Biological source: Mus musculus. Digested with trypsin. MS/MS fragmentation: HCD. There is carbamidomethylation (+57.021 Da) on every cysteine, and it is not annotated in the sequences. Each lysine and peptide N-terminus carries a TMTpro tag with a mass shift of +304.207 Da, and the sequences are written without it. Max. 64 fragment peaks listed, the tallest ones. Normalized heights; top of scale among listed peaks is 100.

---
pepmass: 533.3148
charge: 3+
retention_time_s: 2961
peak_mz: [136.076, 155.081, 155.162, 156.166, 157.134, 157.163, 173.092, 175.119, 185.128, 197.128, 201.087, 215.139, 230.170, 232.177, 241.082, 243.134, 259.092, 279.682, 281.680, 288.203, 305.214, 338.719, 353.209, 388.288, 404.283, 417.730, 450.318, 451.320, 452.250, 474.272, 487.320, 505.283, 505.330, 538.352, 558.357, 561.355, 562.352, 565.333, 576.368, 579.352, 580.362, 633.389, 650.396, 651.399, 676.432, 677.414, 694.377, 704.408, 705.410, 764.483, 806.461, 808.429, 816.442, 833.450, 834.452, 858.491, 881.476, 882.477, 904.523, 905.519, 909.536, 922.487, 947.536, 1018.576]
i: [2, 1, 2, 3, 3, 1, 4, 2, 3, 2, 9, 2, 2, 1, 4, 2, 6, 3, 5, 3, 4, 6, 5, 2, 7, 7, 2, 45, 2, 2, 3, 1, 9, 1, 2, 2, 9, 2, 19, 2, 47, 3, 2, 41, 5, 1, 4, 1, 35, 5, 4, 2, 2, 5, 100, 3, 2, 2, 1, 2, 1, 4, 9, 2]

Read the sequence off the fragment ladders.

The precursor, m/z 533.3148 with charge state 3+, has neutral mass 1596.923 Da.

y ions read from the C-terminal end; the starting point is water plus a proton (19.018):
y1 451.320: +432.302 = K(+304.21)
y2 580.362: +129.042 = E
y3 651.399: +71.037 = A
y4 764.483: +113.084 = L/I
Gap between the last y ion and the whole peptide (MH+): 833.45 = a stretch that the mass alone does not identify

The b series is read from the N-terminus and starts from a proton (1.007):
b1 404.283: +403.276 = V with the terminal +304.21
b2 505.330: +101.047 = T
b3 576.368: +71.038 = A
b4 705.410: +129.042 = E
b5 834.452: +129.042 = E
b6 947.536: +113.084 = L/I
b7 1018.576: +71.040 = A
Whole peptide (MH+, less water) minus the last b ion: 561.34 = maybe E + K(+304.21); order not shown

The peptide that matches is VTAEELAEK, with a calculated mass of 1596.922 Da. The steps do not tell L from I, so the letters chosen there are not shown by the ladders.

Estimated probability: 99%
Assignments: TA-H2O internal 155.081 | LA-CO internal 157.134 | TA internal 173.092 | LA internal 185.128 | AE internal 201.087 | EL-CO internal 215.139 | EE-H2O internal 241.082 | EL internal 243.134 | EE internal 259.092 | y2-H2O++ 281.680 | tag ion 305.214 | b1+ 404.283 | y1+ 451.320 | b2-H2O+ 487.320 | b2+ 505.330 | b3-H2O+ 558.357 | y2-H2O+ 562.352 | b3+ 576.368 | y2+ 580.362 | y3-H2O+ 633.389 | y3+ 651.399 | a4+ 677.414 | b4+ 705.410 | y4+ 764.483 | a5+ 806.461 | b5-H2O+ 816.442 | b5+ 834.452 | b6+ 947.536 | b7+ 1018.576